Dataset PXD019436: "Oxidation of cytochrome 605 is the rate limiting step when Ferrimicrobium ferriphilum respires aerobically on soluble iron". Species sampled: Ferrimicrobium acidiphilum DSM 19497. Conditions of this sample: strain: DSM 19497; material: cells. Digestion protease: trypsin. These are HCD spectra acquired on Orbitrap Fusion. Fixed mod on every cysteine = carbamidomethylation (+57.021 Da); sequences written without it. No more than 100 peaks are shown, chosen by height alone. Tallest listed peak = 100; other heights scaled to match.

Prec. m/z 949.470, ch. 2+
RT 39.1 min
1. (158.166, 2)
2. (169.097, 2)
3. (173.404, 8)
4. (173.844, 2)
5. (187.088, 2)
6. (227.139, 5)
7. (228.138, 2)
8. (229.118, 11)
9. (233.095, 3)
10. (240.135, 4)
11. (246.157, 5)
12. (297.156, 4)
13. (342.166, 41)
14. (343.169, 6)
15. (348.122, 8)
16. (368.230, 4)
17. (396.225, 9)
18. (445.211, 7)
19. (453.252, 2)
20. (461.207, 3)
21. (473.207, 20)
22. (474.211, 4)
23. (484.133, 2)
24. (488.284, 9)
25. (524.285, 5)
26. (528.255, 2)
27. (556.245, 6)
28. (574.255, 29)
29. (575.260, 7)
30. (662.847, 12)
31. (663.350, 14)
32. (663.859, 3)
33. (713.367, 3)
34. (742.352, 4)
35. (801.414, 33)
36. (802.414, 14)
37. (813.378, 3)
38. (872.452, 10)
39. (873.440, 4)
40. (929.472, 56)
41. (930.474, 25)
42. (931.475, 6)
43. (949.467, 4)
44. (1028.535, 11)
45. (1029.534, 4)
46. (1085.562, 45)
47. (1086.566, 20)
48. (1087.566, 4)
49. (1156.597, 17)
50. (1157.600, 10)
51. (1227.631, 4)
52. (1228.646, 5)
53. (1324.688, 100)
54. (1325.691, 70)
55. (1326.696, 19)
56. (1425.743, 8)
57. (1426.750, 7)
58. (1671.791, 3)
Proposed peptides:
- [Acetyl]-AIDMTPAAGVGAPTDLEAR, 99%
Modified residues: acetylation on the N-terminus; Monoisotopic mass: 1896.9251 Da; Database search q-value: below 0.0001; Protein: Cytochrome c oxidase subunit 1 (ctaD2, A0A0D8FS82); Protein positions: 2-20; Organism: Ferrimicrobium acidiphilum; Observed mass: 1896.925 Da; Residues the ladder does not order: A1-I2, P13-D15, L16-E17, A18-R19
Peaks accounted for: 169.097 = internal PA | 227.139 = b_2 | 229.118 = internal ID | 233.095 = internal MT | 240.135 = internal PAA | 246.157 = y_2 | 297.156 = internal PAAG | 342.166 = b_3 | 343.169 = b_3 isotope | 348.122 = internal DMT | 396.225 = internal PAAGV | 445.211 = a_4 | 461.207 = internal IDMT | 473.207 = b_4 | 474.211 = b_4 isotope | 488.284 = y_4 | 556.245 = b_5-H2O | 574.255 = b_5 | 575.260 = b_5 isotope | 662.847 = y_14++ | 663.350 = y_14++ isotope | 713.367 = y_15++ | 742.352 = b_7 | 801.414 = y_7 | 802.414 = y_7 isotope | 813.378 = b_8 | 872.452 = y_8 | 929.472 = y_9 | 930.474 = y_9 isotope | 931.475 = y_9 2nd isotope | 949.467 = parent++ | 1028.535 = y_10 | 1029.534 = y_10 isotope | 1085.562 = y_11 | 1086.566 = y_11 isotope | 1087.566 = y_11 2nd isotope | 1156.597 = y_12 | 1157.600 = y_12 isotope | 1227.631 = y_13 | 1324.688 = y_14 | 1325.691 = y_14 isotope | 1326.696 = y_14 2nd isotope | 1425.743 = y_15 | 1426.750 = y_15 isotope | 1671.791 = y_17